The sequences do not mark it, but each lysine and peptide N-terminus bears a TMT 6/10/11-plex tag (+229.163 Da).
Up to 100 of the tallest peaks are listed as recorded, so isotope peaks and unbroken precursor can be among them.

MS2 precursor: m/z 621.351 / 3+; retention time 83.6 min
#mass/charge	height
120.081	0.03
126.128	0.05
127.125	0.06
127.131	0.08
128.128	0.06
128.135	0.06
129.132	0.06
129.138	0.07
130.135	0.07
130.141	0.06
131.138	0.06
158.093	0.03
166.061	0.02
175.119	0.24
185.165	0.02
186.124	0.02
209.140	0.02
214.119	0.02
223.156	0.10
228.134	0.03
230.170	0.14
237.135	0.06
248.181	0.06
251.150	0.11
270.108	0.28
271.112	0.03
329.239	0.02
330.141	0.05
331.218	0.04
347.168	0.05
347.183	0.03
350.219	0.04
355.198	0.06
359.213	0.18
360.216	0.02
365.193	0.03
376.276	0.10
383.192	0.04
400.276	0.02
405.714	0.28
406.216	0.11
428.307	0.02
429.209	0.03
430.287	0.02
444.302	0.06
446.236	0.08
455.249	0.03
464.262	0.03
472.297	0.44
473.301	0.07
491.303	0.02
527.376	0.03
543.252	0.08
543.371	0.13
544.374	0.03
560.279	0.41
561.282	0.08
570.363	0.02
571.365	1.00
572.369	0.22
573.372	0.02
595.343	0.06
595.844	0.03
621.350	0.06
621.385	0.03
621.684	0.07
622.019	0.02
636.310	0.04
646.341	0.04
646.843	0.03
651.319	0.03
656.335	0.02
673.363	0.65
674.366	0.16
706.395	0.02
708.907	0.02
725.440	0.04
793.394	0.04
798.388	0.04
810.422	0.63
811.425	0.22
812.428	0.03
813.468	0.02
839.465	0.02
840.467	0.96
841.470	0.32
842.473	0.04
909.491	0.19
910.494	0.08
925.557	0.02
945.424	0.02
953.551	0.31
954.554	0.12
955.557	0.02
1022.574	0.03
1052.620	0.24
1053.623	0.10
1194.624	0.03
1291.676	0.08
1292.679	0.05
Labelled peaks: [(175.119, "y1 +R"), (347.168, "y3 +GD"), (446.236, "y4 +V"), (560.279, "y5 +N"), (673.363, "y6 +L"), (810.422, "y7 +H"), (405.714, "y7(2+)"), (909.491, "y8 +V"), (455.249, "y8(2+)"), (1022.574, "y9 +I"), (1194.624, "y11 +GD"), (1291.676, "y12 +P"), (646.341, "y12(2+)"), (359.213, "b1 +E"), (472.297, "b2 +L"), (571.365, "b3 +V"), (725.440, "b5 +PG"), (840.467, "b6 +D"), (953.551, "b7 +I"), (1052.620, "b8 +V"), (595.343, "b9(2+) +H"), (708.907, "b11(2+) +LN"), (158.093, "y1-NH3"), (330.141, "y3-NH3"), (429.209, "y4-NH3"), (543.252, "y5-NH3"), (656.335, "y6-NH3"), (793.394, "y7-NH3"), (331.218, "a1"), (444.302, "a2"), (543.371, "a3"), (925.557, "a7"), (621.350, "parent(3+)"), (186.124, "int. NV-CO"), (209.140, "int. VH-CO"), (214.119, "int. NV"), (223.156, "int. HL-CO"), (228.134, "int. LN"), (237.135, "int. VH"), (251.150, "int. HL"), (270.108, "int. PGD"), (350.219, "int. IVH"), (365.193, "int. HLN"), (383.192, "int. PGDI"), (464.262, "int. VHLN"), (230.170, "cleaved tag"), (126.128, "reporter ion"), (127.125, "reporter ion"), (127.131, "reporter ion"), (128.128, "reporter ion"), (128.135, "reporter ion"), (129.132, "reporter ion"), (129.138, "reporter ion"), (130.135, "reporter ion"), (130.141, "reporter ion"), (131.138, "reporter ion"), (271.112, "int. PGD 13C"), (360.216, "b1 13C"), (406.216, "y7(2+) 13C"), (473.301, "b2 13C"), (544.374, "a3 13C"), (561.282, "y5 13C"), (572.369, "b3 13C"), (573.372, "b3 13C2"), (595.844, "b9(2+) 13C"), (621.684, "parent(3+) 13C"), (622.019, "parent(3+) 13C2"), (646.843, "y12(2+) 13C"), (674.366, "y6 13C"), (811.425, "y7 13C"), (812.428, "y7 13C2"), (841.470, "b6 13C"), (842.473, "b6 13C2"), (910.494, "y8 13C"), (954.554, "b7 13C"), (955.557, "b7 13C2"), (1053.623, "b8 13C"), (1292.679, "y12 13C")]
Top candidate: ELVPGDIVHLNVGDR
Confidence: 99%
Modifications: only the fixed ones; Formula: C79[13C]4H137N22[15N]O25; Explained intensity: 93%; Bond coverage: 13 of 14; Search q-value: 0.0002

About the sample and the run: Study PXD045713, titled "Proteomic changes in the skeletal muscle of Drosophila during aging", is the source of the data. Organism(s): Drosophila melanogaster. Proteins were subjected to digestion with trypsin. These are HCD spectra acquired on Orbitrap Fusion.